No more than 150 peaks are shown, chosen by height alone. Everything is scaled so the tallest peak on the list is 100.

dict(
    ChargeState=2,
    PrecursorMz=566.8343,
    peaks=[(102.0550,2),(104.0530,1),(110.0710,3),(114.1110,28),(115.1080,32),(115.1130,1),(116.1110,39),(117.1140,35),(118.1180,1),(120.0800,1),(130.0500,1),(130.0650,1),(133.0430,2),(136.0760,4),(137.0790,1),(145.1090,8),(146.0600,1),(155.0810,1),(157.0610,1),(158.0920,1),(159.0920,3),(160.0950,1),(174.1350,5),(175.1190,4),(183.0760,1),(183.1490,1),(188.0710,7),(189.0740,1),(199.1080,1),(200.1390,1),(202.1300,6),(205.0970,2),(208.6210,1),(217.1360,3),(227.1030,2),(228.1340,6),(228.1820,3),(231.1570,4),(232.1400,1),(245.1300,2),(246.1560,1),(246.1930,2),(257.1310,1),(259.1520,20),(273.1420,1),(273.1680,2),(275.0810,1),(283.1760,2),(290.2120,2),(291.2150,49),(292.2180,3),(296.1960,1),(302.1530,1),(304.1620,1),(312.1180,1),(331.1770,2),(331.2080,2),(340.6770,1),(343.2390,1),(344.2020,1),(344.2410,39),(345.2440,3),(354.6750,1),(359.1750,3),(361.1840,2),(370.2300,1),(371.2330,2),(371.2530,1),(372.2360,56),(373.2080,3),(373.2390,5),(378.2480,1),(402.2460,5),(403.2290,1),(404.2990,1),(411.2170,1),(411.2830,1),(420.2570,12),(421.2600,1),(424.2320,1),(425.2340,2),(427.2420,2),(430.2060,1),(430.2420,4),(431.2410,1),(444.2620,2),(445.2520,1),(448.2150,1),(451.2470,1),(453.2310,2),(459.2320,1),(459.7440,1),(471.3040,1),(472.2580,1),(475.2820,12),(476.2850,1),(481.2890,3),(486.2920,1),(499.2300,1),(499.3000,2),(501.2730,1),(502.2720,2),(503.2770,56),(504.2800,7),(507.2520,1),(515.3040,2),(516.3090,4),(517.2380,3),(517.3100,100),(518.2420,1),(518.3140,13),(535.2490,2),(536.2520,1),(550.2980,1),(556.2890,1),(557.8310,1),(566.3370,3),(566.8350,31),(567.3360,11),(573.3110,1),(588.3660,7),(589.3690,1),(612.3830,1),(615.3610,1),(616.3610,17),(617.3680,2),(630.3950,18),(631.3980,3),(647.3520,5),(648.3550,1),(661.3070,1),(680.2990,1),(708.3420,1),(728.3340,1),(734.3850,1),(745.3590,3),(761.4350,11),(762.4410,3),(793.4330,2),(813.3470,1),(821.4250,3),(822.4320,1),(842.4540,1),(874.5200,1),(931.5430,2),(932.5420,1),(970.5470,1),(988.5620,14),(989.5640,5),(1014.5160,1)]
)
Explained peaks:
  291.2150 y1
  420.2570 y2
  517.3100 y3
  630.3950 y4
  761.4350 y5
  874.5200 y6
  931.5430 y7
  202.1300 b1
  259.1520 b2
  372.2360 b3
  503.2770 b4
  616.3610 b5
  842.4540 b7
  402.2460 y2-18
  403.2290 y2-17
  499.3000 y3-18
  612.3830 y4-18
  174.1350 a1
  231.1570 a2
  344.2410 a3
  475.2820 a4
  588.3660 a5
  557.8310 precursor-18^2+
  566.8350 precursor^2+
  199.1080 int PE-28
  217.1360 int IM-28
  227.1030 int PE
  245.1300 int IM
  302.1530 int GIM
  102.0550 imm E
  104.0530 imm M
  145.1090 whole tag
  114.1110 reporter ion
  115.1080 reporter ion
  115.1130 reporter ion
  116.1110 reporter ion
  117.1140 reporter ion
  118.1180 reporter ion isotope
  292.2180 y1 isotope
  345.2440 a3 isotope
  373.2390 b3 isotope
  421.2600 y2 isotope
  476.2850 a4 isotope
  504.2800 b4 isotope
  518.3140 y3 isotope
  567.3360 precursor^2+ isotope
  589.3690 a5 isotope
  617.3680 b5 isotope
  631.3980 y4 isotope
  762.4410 y5 isotope
  932.5420 y7 isotope
Best hit: [+144.1021]-GGIMLPEK[+144.1021]
Probability correct: 99%
Modified residues: an iTRAQ 4-plex tag on the N-terminus and an iTRAQ 4-plex tag on K8; Formula: C45[13C]6H89N11[15N]2O13S; Precursor error: -2.2 ppm; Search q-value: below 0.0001; Observed mass: 1131.654 Da; Order not fixed by the main ion series: none

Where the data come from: Species of origin: Mus musculus. Proteolysis was carried out with trypsin. The data come from Q Exactive.